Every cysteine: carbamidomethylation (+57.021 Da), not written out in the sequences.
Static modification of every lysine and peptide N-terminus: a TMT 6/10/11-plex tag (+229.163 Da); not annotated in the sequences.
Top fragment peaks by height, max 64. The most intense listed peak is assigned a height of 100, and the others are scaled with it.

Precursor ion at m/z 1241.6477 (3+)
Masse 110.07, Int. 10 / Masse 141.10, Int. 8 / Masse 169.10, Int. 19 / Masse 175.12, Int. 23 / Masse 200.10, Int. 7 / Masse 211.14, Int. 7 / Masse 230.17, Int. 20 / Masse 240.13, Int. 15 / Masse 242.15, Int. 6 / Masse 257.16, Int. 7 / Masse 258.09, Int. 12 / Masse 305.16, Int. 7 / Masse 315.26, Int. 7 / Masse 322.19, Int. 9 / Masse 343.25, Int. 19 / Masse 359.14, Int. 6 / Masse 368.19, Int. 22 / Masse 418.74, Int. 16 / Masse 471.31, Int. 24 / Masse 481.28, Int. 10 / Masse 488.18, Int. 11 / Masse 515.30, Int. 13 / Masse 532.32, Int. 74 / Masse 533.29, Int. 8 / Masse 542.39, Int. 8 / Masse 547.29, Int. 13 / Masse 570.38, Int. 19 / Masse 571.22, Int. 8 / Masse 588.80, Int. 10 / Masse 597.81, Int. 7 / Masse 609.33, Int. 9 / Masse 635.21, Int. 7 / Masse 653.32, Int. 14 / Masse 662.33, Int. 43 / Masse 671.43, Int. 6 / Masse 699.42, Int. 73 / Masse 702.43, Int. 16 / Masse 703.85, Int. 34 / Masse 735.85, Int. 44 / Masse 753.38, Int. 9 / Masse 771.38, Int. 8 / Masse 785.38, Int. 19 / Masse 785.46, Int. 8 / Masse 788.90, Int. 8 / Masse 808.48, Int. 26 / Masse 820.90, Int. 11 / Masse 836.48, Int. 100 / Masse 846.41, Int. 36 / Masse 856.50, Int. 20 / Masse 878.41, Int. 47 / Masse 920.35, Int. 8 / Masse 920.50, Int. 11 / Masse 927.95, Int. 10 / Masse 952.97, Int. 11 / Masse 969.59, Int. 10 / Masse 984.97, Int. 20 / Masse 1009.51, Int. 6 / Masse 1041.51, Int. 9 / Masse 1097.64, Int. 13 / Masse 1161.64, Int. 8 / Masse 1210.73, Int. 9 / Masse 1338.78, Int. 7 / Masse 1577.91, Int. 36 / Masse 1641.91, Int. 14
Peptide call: LQVEHPCTEM[Oxidation]VADVNLPAAQLQIAM[Oxidation]GIPLFR, probability 99%
PTMs: oxidation on M10 and oxidation on M25
Chemical formula: C161[13C]4H269N42[15N]O48S3
Calculated mass: 3721.9197 Da
Error: +0.4 ppm
Explained intensity: 87%
Bonds covered: 21 of 30
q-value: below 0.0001
Protein match: Acetyl-CoA carboxylase 1 (Acaca, Q5SWU9)
Taxon: Mus musculus
Order not shown by the fragments: P6-C7, P17-L21, Q22-I23, A24-M25, G26-I27, P28-L29
Peak labels:
Masse 110.07, Int. 10 = imm H / Masse 141.10, Int. 8 = internal PA-CO / Masse 169.10, Int. 19 = internal PA / Masse 175.12, Int. 23 = y1 / Masse 200.10, Int. 7 = internal AQ / Masse 211.14, Int. 7 = internal LP / Masse 230.17, Int. 20 = intact tag / Masse 240.13, Int. 15 = internal PAA / Masse 242.15, Int. 6 = internal QL / Masse 257.16, Int. 7 = none / Masse 258.09, Int. 12 = internal PC / Masse 305.16, Int. 7 = y2-NH3 / Masse 315.26, Int. 7 = a1 / Masse 322.19, Int. 9 = y2 / Masse 343.25, Int. 19 = b1 / Masse 359.14, Int. 6 = internal PCT / Masse 368.19, Int. 22 = internal PAAQ / Masse 418.74, Int. 16 = b5++ / Masse 471.31, Int. 24 = b2 / Masse 481.28, Int. 10 = internal PAAQL / Masse 488.18, Int. 11 = internal PCTE / Masse 515.30, Int. 13 = y4-NH3 / Masse 532.32, Int. 74 = y4 / Masse 533.29, Int. 8 = none / Masse 542.39, Int. 8 = a3 / Masse 547.29, Int. 13 = b7++ / Masse 570.38, Int. 19 = b3 / Masse 571.22, Int. 8 = none / Masse 588.80, Int. 10 = b8-H2O++ / Masse 597.81, Int. 7 = b8++ / Masse 609.33, Int. 9 = internal PAAQLQ / Masse 635.21, Int. 7 = internal PCTEM[Oxidation] / Masse 653.32, Int. 14 = b9-H2O++ / Masse 662.33, Int. 43 = b9++ / Masse 671.43, Int. 6 = a4 / Masse 699.42, Int. 73 = b4 / Masse 702.43, Int. 16 = y6 / Masse 703.85, Int. 34 = none / Masse 735.85, Int. 44 = b10++ / Masse 753.38, Int. 9 = none / Masse 771.38, Int. 8 = none / Masse 785.38, Int. 19 = b11++ / Masse 785.46, Int. 8 = y7-CH4SO / Masse 788.90, Int. 8 = none / Masse 808.48, Int. 26 = a5 / Masse 820.90, Int. 11 = b12++ / Masse 836.48, Int. 100 = b5 / Masse 846.41, Int. 36 = none / Masse 856.50, Int. 20 = y8-CH4SO / Masse 878.41, Int. 47 = b13++ / Masse 920.35, Int. 8 = none / Masse 920.50, Int. 11 = y8 / Masse 927.95, Int. 10 = b14++ / Masse 952.97, Int. 11 = none / Masse 969.59, Int. 10 = y9-CH4SO / Masse 984.97, Int. 20 = b15++ / Masse 1009.51, Int. 6 = none / Masse 1041.51, Int. 9 = b16++ / Masse 1097.64, Int. 13 = y10-CH4SO / Masse 1161.64, Int. 8 = y10 / Masse 1210.73, Int. 9 = y11-CH4SO / Masse 1338.78, Int. 7 = y12-CH4SO / Masse 1577.91, Int. 36 = y15-CH4SO / Masse 1641.91, Int. 14 = y15

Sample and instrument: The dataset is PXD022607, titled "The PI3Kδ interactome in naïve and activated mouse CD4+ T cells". Sample origin: Mus musculus. The sample: material: CD4+ T cell blasts; extract: streptavidin affinity purification; mixed: p110δ-AviTag vs control pull-down, unstimulated vs TCR-stimulated. The proteins underwent trypsin digestion. The instrument in this experiment was Q Exactive Plus; ions were fragmented by HCD.